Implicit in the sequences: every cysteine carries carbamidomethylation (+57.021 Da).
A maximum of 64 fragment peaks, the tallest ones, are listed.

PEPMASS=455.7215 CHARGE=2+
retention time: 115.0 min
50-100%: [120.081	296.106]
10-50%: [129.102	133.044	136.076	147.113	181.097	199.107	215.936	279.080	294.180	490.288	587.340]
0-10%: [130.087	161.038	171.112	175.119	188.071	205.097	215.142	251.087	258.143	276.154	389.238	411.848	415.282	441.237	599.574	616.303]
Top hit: CYPTLEK
Estimated probability: 0.99
Theoretical neutral mass: 909.4266 Da; Error: +2.0 ppm; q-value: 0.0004; Species: Mus musculus; Measured neutral mass: 909.428 Da; Order not shown by the fragments: C1-Y2
Labelled peaks:
129.102,y1-H2O
130.087,y1-NH3
133.044,a1
136.076,immonium Y
147.113,y1
171.112,internal-PT-CO
181.097,internal-PT-H2O
199.107,internal-PT
258.143,y2-H2O
276.154,y2
296.106,a2
389.238,y3
441.237,internal-PTLE
490.288,y4
587.340,y5

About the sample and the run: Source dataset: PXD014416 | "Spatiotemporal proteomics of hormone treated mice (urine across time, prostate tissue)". Species: Mus musculus. A mouse model of hormone-induced urinary dysfunction (bladder outlet obstruction) was studied by label-free proteomics. Urine was collected from the same mice before and after 2, 4 and 8 weeks of hormone pellet treatment, and prostate tissue from treated and untreated mice was collected after 8 weeks. Recorded for this sample: material: prostate; treatment: untreated; time: 8 weeks. The protease used was trypsin. Which instrument and fragmentation? Q Exactive and HCD.